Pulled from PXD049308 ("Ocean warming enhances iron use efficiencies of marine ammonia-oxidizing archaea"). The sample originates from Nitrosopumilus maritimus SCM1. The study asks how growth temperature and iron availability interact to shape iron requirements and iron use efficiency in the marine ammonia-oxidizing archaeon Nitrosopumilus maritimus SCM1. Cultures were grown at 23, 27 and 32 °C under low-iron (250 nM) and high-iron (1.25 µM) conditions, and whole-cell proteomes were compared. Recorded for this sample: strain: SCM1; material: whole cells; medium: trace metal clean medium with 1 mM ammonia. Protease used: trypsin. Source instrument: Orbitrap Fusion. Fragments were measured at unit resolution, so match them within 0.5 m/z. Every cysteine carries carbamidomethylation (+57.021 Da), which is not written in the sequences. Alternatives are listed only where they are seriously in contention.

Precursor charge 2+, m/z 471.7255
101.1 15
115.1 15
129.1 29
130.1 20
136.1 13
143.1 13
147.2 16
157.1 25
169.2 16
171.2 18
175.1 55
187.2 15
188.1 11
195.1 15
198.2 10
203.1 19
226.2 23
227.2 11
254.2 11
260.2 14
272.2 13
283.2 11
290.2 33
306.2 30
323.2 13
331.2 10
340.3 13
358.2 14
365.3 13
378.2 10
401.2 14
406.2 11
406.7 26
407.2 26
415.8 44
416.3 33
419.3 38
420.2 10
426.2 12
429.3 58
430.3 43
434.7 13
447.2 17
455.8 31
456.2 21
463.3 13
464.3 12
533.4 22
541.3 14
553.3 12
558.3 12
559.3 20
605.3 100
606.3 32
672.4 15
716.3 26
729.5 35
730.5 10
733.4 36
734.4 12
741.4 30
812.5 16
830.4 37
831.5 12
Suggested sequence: SDSTYEIK [very likely, 90%]
Modified residues: none
Chemical formula: C40H63N9O17
Calculated monoisotopic mass: 941.4342 Da
Error: +2.4 ppm
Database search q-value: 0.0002
Source protein: Aspartate carbamoyltransferase catalytic subunit (pyrB, A9A2Q5)
Protein positions: 196-203
Assignments: y1 +K at 147.2, y2 +I at 260.2, b2 +SD at 203.1, b3 +S at 290.2, y1-H2O at 129.1, b3-H2O at 272.2, a2 at 175.1, imm. Y at 136.1